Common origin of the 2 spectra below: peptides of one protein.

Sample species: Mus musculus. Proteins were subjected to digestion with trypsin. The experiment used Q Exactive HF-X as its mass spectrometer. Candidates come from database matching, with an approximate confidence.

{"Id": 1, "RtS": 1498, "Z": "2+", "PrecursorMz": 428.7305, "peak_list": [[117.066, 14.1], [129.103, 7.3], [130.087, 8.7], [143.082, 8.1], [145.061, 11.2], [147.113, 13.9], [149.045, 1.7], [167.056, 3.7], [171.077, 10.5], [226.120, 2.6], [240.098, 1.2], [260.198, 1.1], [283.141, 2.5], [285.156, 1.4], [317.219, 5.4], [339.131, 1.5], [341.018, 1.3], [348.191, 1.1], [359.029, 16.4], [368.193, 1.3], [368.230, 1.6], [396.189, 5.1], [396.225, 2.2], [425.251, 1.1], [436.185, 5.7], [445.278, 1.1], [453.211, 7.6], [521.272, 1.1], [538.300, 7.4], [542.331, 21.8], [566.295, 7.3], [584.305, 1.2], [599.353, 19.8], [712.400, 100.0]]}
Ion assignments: y1 +K at 147.113 | y2 +I at 260.198 | y3 +G at 317.219 | y4 +Q at 445.278 | y5 +P at 542.331 | y6 +G at 599.353 | y7 +P[+15.9949] at 712.400 | b2 +GS at 145.061 | y1-H2O at 129.103 | y1-NH3 at 130.087 | y7-NH3²⁺ at 348.191 | b3-H2O at 240.098 | a2 at 117.066 | internal P[+15.9949]G-CO at 143.082 | internal P[+15.9949]G at 171.077 | internal PQ at 226.120 | internal GPQ at 283.141 | internal P[+15.9949]GPQ at 396.189 | internal PQGI at 396.225 | internal P[+15.9949]GPQG at 453.211 | internal P[+15.9949]GPQGI at 566.295
Candidate: GSP[+15.9949]GPQGIK
Conf.: 90%

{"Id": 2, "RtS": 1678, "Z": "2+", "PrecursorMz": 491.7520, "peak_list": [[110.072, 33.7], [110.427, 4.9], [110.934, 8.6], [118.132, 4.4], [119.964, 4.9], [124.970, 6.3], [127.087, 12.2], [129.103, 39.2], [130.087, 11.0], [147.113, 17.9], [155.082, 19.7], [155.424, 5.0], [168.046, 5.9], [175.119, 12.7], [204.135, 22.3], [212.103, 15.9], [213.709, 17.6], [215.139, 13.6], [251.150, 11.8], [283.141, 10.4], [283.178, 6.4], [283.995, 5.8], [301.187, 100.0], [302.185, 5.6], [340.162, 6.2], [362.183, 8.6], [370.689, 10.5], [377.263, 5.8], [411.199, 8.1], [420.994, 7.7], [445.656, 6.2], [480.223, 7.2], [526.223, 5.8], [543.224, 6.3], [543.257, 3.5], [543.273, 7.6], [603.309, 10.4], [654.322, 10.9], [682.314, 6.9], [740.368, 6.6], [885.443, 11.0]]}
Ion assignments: y1 +K at 147.113 | y2 +G at 204.135 | y3 +P at 301.187 | y11 at 885.443 | b2 +PG at 155.082 | b3 +G at 212.103 | b4 +A at 283.141 | b5 +G at 340.162 | b6 +A at 411.199 | b7 +D at 526.223 | b9 +GV at 682.314 | y1-H2O at 129.103 | y1-NH3 at 130.087 | y3-H2O at 283.178 | a2 at 127.087 | a9 at 654.322
Candidate: PGGAGADGVPGK
Conf.: 99%

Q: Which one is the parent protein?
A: Collagen alpha-1(III) chain (Col3a1, P08121).

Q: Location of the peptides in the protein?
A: PGGAGADGVPGK (745-756), GSPGPQGIK (968-976).

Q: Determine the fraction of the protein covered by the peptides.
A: Of 1464 residues, they cover 21 (1%).